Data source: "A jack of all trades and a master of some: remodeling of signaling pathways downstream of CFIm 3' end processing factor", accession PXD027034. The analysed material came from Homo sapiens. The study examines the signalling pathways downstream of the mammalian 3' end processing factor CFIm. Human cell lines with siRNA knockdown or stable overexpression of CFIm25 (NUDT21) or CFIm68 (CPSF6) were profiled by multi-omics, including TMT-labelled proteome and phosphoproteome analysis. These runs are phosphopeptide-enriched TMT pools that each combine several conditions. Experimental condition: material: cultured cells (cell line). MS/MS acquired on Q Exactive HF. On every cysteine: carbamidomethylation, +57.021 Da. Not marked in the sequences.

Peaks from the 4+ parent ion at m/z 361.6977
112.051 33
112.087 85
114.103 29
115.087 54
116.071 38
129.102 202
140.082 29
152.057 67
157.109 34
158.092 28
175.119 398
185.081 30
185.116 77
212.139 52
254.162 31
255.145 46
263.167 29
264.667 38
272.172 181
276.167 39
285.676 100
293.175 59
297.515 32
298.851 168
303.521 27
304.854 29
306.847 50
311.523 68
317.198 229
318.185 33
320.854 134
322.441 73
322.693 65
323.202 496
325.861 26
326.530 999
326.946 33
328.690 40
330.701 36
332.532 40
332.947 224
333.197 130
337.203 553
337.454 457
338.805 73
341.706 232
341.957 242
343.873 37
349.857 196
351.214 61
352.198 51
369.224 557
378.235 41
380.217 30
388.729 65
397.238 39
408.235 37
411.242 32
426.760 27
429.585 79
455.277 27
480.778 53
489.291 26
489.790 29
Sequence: unidentified
Precursor neutral mass: 1442.762 Da